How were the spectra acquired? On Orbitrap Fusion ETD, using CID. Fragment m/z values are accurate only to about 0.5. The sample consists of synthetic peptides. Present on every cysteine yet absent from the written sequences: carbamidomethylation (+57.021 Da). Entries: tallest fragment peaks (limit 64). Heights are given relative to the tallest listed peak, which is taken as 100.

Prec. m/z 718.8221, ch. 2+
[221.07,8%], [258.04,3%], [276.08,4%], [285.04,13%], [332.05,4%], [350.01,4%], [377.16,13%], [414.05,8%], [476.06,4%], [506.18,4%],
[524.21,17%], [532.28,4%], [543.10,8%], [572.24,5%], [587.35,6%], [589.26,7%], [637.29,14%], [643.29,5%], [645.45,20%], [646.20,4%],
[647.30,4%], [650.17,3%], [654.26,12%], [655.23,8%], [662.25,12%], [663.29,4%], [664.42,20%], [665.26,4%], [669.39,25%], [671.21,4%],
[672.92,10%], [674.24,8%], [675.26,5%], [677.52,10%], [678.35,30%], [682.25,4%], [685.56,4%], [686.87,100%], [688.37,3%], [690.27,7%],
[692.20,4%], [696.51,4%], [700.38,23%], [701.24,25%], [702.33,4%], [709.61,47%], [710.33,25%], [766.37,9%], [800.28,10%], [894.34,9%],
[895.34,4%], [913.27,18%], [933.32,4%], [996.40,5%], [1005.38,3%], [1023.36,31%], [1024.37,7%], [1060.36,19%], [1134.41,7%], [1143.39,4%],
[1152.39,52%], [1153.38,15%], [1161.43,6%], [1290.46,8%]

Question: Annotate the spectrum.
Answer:
ion	m/z
y2 +EK	276.08
y3 +T	377.16
y4 +F	524.21
y5 +L	637.29
y6 +E	766.37
y7 +Q	894.34
y8 +E	1023.36
y9 +E	1152.39
y10²⁺ +H	645.45
b2 +M[Oxidation]H	285.04
b3 +E	414.05
b4 +E	543.10
b5 +Q	671.21
b6 +E	800.28
b7 +L	913.27
b8 +F	1060.36
b9 +T	1161.43
b10 +E	1290.46
y2-H2O	258.04
y4-H2O	506.18
y8-H2O	1005.38
y9-H2O	1134.41
b5-NH3	654.26
b9-H2O	1143.39
a5	643.29
p-H2O²⁺	709.61
y8 13C	1024.37
y9 13C	1153.38

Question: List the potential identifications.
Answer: M[Oxidation]HEEQELFTEK, probability 99%

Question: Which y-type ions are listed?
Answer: y2, y3, y4, y5, y6, y7, y8, y9 and y10.

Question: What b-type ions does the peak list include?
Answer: b2, b3, b4, b5, b6, b7, b8, b9 and b10.

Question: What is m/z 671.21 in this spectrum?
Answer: Peak m/z 671.21 -> b5: the first 5 residues (MHEEQ), charge 1+.